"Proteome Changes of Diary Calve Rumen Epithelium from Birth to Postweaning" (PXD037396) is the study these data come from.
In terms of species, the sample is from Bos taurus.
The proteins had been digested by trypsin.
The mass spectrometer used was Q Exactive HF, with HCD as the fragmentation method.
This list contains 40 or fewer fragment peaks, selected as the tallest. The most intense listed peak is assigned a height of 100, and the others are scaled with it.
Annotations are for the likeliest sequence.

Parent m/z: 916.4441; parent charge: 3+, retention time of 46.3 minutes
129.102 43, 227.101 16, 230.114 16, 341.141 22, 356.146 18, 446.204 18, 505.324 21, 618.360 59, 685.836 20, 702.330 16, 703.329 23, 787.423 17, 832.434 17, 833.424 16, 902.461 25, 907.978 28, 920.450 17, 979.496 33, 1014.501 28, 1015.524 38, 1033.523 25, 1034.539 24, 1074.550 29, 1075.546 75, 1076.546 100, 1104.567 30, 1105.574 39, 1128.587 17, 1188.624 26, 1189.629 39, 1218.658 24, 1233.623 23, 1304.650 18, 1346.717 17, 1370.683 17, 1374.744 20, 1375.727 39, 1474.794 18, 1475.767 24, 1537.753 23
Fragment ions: 1076.546 [y9-NH3 13C] | 1075.546 [y9-NH3] | 129.102 [y1-H2O] | 979.496 [y8] | 832.434 [y7]
Proposed peptide: FKPAYNPYTEPSMEIFSYHQGLK (tentative)
Measured neutral mass: 2746.310 Da